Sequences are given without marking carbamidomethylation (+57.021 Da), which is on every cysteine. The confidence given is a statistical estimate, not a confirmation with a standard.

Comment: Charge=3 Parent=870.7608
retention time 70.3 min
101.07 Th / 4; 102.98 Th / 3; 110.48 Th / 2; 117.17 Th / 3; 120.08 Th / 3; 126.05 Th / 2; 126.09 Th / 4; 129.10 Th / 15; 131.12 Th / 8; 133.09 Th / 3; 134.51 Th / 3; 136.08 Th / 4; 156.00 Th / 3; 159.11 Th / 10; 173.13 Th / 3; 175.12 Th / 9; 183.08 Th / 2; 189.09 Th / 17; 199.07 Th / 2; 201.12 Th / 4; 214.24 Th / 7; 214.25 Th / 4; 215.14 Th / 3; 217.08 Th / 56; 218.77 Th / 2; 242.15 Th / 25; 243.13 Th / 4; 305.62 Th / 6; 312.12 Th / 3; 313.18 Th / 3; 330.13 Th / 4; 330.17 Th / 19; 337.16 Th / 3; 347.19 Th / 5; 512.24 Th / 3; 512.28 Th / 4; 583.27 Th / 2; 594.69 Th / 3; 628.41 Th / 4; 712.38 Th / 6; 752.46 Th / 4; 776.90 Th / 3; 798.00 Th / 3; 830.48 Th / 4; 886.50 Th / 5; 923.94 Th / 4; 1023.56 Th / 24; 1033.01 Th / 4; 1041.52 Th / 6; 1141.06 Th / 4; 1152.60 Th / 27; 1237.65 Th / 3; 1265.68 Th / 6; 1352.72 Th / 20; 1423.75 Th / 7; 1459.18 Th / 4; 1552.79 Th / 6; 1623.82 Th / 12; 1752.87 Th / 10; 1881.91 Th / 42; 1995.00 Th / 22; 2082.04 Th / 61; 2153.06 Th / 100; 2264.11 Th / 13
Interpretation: SELQASLEEAEASLEHEEGK(ac)ILR
Conf.: highly likely
Modified residues: acetylation on K20 | Cleavages seen: 17 of 22 | Species: Mus musculus | Neutral mass: 2609.261 Da | Residues the ladder does not order: S1-E2, G19-L22
Annotation:
* 175.12 = y1 +R
* 628.41 = y5
* 886.50 = y7 +EE
* 1023.56 = y8 +H
* 512.28 = y8++
* 1152.60 = y9 +E
* 1265.68 = y10 +L
* 1352.72 = y11 +S
* 1423.75 = y12 +A
* 712.38 = y12++
* 1552.79 = y13 +E
* 776.90 = y13++
* 1623.82 = y14 +A
* 1752.87 = y15 +E
* 1881.91 = y16 +E
* 1995.00 = y17 +L
* 2082.04 = y18 +S
* 1041.52 = y18++
* 2153.06 = y19 +A
* 1141.06 = y20++ +Q
* 217.08 = b2 +SE
* 330.17 = b3 +L
* 1033.01 = y18-NH3++
* 2264.11 = y20-NH3
* 199.07 = b2-H2O
* 512.24 = b5-NH3
* 189.09 = a2
* 173.13 = int. SL-CO
* 201.12 = int. SL
* 215.14 = int. EL-CO
* 242.15 = int. LQ
* 243.13 = int. EL
* 312.12 = int. EEA-H2O
* 313.18 = int. LQA
* 330.13 = int. EEA
* 101.07 = imm Q
* 126.09 = imm K(ac)-NH3

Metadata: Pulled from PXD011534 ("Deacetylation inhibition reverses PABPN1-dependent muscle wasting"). This one is from Mus musculus. The study asks how reduced PABPN1 levels cause muscle wasting by comparing proteome and acetylome of mouse muscles expressing shRNA against PABPN1 with control muscles. Acetylated peptides were enriched with anti-acetyl-lysine beads and analysed alongside total proteomes. Sample conditions: genotype: PABPN1 knockdown (shRNA); extract: acetyl-lysine peptide enrichment. Peptides were produced with trypsin as the protease. Acquisition was done on Q Exactive.